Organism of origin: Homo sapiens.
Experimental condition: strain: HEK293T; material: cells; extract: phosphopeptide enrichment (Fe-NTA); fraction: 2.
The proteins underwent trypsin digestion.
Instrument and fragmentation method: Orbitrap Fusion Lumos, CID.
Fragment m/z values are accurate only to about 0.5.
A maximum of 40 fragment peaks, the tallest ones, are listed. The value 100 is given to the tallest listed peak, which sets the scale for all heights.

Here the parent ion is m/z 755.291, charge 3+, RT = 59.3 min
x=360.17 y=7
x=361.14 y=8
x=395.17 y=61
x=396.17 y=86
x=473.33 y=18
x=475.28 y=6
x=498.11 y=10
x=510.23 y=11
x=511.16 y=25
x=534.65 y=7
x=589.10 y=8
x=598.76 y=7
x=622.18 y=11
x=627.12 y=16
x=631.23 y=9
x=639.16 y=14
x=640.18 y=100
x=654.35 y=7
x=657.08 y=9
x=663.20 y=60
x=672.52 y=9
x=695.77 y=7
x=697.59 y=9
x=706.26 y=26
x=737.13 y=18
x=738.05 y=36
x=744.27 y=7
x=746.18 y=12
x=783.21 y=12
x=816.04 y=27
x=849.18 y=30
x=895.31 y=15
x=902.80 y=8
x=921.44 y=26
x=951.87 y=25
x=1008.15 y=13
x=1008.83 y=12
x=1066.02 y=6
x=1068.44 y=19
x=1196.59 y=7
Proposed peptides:
- (tmt)-MESEGGADDS(ph)AEEGDLLDD (50%)
- (tmt)-MES(ph)EGGADDSAEEGDLLDD (5%)
- none of these (45%)
Too few site-determining ions to place the modification firmly.
Neutral mass: 2262.851 Da
Peak annotations for the leading candidate: 475.28 [y4] | 361.14 [b1] | 706.26 [b4] | 895.31 [b15++] | 951.87 [b16++] | 1008.83 [b17++] | 1066.02 [b18++] | 631.23 [b11-H3PO4++] | 695.77 [b12-H3PO4++] | 902.80 [b16-H3PO4++]